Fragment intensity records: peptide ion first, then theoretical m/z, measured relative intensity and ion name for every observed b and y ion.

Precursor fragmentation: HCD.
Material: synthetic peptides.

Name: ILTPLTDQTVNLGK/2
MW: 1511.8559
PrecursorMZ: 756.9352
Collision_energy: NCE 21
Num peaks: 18
204.1343 40 y2
227.1754 220 b2
317.2183 20 y3
328.2231 270 b3
431.2613 40 y4
538.3599 20 b5
593.3273 999 y11²⁺
631.3774 20 y6
639.4076 20 b6
643.8512 669 y12²⁺
700.3932 20 y13²⁺
759.4359 20 y7
874.4629 30 y8
975.5106 50 y9
1088.5946 10 y10
1185.6473 270 y11
1286.6951 80 y12
1309.7362 10 b12

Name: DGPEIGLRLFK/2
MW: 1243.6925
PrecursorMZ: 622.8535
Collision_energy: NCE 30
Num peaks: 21
147.1128 140 y1
173.0557 20 b2
270.1085 100 b3
294.1812 90 y2
399.1510 300 b4
407.2653 40 y3
419.7245 40 b8²⁺
423.7816 30 y7²⁺
476.2665 20 b9²⁺
512.2351 80 b5
536.8293 659 y9²⁺
563.3664 80 y4
565.3400 999 y10²⁺
676.4504 80 y5
733.4719 999 y6
838.4418 50 b8
846.5560 420 y7
951.5258 80 b9
975.5986 140 y8
1072.6514 30 y9
1098.5942 120 b10

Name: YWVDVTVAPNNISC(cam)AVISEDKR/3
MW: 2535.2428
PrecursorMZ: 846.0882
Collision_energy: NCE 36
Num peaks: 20
175.1190 320 y1
303.2139 879 y2
350.1499 799 b2
418.2408 40 y3
449.2183 50 b3
564.2453 100 b4
634.3155 270 y5
696.3510 70 y12²⁺
747.3995 320 y6
801.8989 220 y14²⁺
837.4174 130 y15²⁺
846.4680 999 y7
917.5051 210 y8
1077.5358 250 y9
1164.5677 809 y10
1277.6519 80 y11
1391.6947 120 y12
1505.7377 40 y13
1602.7904 310 y14
1673.8275 120 y15

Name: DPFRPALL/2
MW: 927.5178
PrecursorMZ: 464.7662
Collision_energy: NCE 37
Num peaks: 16
132.1019 783 y1
213.0870 165 b2
245.1860 216 y2
258.6319 134 b4²⁺
285.1921 10 y5²⁺
307.1583 72 b5²⁺
342.6768 51 b6²⁺
360.1554 51 b3
407.2527 31 y7²⁺
413.2758 124 y4
516.2565 422 b4
613.3093 51 b5
684.3464 752 b6
716.4454 999 y6
797.4304 155 b7
813.4981 93 y7